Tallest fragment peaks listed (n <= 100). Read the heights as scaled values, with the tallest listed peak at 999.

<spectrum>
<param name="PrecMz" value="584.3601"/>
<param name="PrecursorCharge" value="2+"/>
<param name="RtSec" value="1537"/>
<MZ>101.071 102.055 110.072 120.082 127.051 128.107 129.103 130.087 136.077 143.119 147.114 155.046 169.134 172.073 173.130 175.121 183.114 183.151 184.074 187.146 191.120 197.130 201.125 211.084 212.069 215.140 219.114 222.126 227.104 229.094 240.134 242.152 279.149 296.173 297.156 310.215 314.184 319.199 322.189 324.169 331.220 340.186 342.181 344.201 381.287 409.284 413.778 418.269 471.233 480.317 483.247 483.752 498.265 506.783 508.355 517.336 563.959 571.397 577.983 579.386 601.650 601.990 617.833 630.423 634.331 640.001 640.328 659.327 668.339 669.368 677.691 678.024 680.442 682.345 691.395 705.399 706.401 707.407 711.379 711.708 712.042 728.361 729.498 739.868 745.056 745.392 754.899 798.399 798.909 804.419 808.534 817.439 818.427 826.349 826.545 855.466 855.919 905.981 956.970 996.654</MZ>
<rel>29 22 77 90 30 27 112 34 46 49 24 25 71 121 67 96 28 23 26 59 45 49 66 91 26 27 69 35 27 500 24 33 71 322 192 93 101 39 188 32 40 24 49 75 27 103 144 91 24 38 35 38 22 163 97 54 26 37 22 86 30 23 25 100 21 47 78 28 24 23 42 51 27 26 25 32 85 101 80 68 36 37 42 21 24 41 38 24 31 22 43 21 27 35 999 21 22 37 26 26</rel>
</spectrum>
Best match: GNGIPVLVVATK (99%)
PTMs: none; Molecular formula: C53H94N14O15; Theoretical neutral mass: 1166.7023 Da; Error: +2.9 ppm; Explained intensity: 43%; Bond coverage: 9 of 11; Source protein: Probable GTP-binding protein EngB (engB, A0A8S0WVA2); Residues: 132-143; Species: Acididesulfobacillus acetoxydans; Neutral mass: 1166.706 Da; Stretches of unproven order: G1-N2, A10-T11
Ions assigned: 826.545 y8 | 229.094 b3 | 413.778 y8 2+ | 172.073 b2 | 129.103 y1-H2O | 409.284 int PVLV | 314.184 a4 | 630.423 y6 | 508.355 int PVLVV | 310.215 int IPV | 418.269 y4 | 211.084 b3-H2O | 517.336 y5 | 342.181 b4 | 808.534 y8-H2O | 729.498 y7 | 319.199 y3 | 130.087 y1-NH3 | 324.169 b4-H2O | 996.654 y10 | 212.069 b3-NH3 | 155.046 b2-NH3 | 147.114 y1

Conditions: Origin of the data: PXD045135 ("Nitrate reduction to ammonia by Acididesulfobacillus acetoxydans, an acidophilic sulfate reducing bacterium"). Sampled organism(s): Acididesulfobacillus acetoxydans. Sample details: strain: DSM 29876; material: cells; medium: anoxic basal medium with glycerol and yeast extract; time: mid-exponential phase; treatment: nitrate as electron acceptor (20 mM nitrate). The peptides come from proteins digested with trypsin. Fragmentation by HCD; spectra measured on Orbitrap Exploris 480.